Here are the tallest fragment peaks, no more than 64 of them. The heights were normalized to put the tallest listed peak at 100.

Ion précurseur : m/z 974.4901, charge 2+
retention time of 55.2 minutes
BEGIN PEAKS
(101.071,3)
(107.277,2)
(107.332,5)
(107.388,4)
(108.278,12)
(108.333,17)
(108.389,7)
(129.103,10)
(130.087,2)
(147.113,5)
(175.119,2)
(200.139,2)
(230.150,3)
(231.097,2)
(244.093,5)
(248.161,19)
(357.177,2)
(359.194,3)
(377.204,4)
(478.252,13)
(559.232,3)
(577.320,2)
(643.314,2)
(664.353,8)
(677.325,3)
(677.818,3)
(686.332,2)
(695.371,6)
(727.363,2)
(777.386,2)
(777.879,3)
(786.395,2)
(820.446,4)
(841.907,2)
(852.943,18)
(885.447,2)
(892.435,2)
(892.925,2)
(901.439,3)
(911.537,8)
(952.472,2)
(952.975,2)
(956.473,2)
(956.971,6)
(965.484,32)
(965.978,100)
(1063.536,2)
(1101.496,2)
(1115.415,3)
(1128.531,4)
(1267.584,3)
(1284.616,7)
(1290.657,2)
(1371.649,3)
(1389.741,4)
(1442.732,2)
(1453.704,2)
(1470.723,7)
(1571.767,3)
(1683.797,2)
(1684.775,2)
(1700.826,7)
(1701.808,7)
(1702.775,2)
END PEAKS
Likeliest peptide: QDISDVARNEGVSVTETK, confident
Mods: none; Molecular formula: C79H134N24O33; Calculated monoisotopic mass: 1946.9545 Da; Explained intensity: 78%; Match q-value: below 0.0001; Precursor neutral mass: 1946.966 Da; Residues whose order the peaks leave open: Q1-D2, S4-D5, A7-R8, N9-E10, G11-V12
Peak identities:
- a1, 101.071
- y1-H2O, 129.103
- y1-NH3, 130.087
- y1, 147.113
- y2-H2O, 230.150
- internal-TE, 231.097
- b2, 244.093
- y2, 248.161
- b3, 357.177
- y3-H2O, 359.194
- y3, 377.204
- y4, 478.252
- b5, 559.232
- y5, 577.320
- y6, 664.353
- b13-H2O++, 677.325
- b13-NH3++, 677.818
- b13++, 686.332
- y13++, 695.371
- b15-H2O++, 777.386
- b15-NH3++, 777.879
- b15++, 786.395
- y8, 820.446
- b16-H2O++, 841.907
- y16++, 852.943
- b8, 885.447
- b17-H2O++, 892.435
- b17-NH3++, 892.925
- b17++, 901.439
- precursor-H2O++, 965.484
- precursor-NH3++, 965.978
- y10, 1063.536
- b10, 1128.531
- b12-NH3, 1267.584
- b12, 1284.616
- y12, 1290.657
- b13, 1371.649
- y13, 1389.741
- a14, 1442.732
- b14-NH3, 1453.704
- b14, 1470.723
- b15, 1571.767
- b16-NH3, 1683.797
- b16, 1700.826

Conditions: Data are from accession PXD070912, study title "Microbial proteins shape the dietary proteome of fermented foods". The sample: material: tempeh; extract: SDS lysate, S-Trap tryptic peptides. The protease here was trypsin. Recorded with HCD fragmentation (instrument: Orbitrap Exploris 480).